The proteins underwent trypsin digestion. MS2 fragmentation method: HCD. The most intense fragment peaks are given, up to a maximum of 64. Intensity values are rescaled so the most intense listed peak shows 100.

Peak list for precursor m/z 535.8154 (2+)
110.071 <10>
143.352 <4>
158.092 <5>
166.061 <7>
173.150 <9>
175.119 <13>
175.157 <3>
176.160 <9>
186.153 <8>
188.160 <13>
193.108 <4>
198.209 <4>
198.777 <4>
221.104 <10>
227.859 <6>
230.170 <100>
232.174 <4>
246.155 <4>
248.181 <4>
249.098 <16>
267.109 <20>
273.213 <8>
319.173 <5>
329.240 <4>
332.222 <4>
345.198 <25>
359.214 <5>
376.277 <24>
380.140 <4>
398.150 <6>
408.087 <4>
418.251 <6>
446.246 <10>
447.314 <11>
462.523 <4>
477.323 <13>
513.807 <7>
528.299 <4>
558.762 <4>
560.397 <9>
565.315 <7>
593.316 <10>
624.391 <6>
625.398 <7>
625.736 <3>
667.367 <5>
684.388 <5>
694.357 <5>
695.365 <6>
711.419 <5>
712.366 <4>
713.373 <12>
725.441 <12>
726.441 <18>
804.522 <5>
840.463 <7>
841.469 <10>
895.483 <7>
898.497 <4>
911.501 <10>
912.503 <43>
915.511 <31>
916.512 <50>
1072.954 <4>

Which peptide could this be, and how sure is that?
EHMLLAK[TMT6plex] (very high, 98%)

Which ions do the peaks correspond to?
[(110.071, "imm H"), (230.170, "cleaved tag"), (249.098, "b2-H2O"), (267.109, "b2"), (376.277, "y1"), (380.140, "b3-H2O"), (398.150, "b3"), (447.314, "y2"), (560.397, "y3"), (804.522, "y5")]